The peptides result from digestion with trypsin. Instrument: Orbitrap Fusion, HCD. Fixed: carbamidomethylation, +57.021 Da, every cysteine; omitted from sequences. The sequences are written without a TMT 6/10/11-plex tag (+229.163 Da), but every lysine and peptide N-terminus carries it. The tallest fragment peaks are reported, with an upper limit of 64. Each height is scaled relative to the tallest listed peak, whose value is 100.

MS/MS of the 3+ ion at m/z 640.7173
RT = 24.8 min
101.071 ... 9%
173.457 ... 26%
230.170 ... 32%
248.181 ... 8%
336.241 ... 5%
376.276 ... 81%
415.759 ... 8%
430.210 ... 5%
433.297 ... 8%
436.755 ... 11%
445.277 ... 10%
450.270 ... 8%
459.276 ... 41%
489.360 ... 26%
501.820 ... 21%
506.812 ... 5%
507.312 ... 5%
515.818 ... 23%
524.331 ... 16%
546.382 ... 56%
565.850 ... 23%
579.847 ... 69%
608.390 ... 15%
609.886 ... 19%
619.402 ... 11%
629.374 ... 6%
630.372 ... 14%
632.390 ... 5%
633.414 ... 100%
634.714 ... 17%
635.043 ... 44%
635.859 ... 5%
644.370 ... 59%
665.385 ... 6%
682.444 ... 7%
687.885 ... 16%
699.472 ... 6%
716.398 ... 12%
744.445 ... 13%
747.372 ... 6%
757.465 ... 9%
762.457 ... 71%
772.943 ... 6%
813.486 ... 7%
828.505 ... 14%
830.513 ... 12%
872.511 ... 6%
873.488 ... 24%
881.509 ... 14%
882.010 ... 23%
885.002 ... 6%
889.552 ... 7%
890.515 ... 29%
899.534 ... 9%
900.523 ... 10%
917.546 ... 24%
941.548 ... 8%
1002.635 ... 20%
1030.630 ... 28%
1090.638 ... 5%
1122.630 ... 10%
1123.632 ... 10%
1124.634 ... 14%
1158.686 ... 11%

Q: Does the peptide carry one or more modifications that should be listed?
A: The answer is no.

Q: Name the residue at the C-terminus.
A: The residue is lysine (K).

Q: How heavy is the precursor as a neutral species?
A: (m/z − 1.00728) × 3 = 1919.130 Da.

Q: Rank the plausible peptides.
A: RLTVMSLQESGLK
Match probability: 99%

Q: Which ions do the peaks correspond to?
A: 376.276 is y1; 489.360 is y2; 546.382 is y3; 633.414 is y4; 762.457 is y5; 890.515 is y6; 1090.638 is y8; 699.472 is b4; 830.513 is b5; 415.759 is b5^2+; 917.546 is b6; 459.276 is b6^2+; 1030.630 is b7; 515.818 is b7^2+; 1158.686 is b8; 579.847 is b8^2+; 644.370 is b9^2+; 687.885 is b10^2+; 716.398 is b11^2+; 772.943 is b12^2+; 744.445 is y5-H2O; 872.511 is y6-H2O; 873.488 is y6-NH3; 436.755 is y6-H2O^2+; 682.444 is b4-NH3; 813.486 is b5-NH3; 899.534 is b6-H2O; 900.523 is b6-NH3; 450.270 is b6-H2O^2+; 506.812 is b7-H2O^2+; 635.859 is b9-NH3^2+; 889.552 is a6; 1002.635 is a7; 634.714 is p-H2O^3+; 635.043 is p-NH3^3+; 101.071 is Q immonium; 230.170 is intact tag; 507.312 is b7-H2O^2+ M+1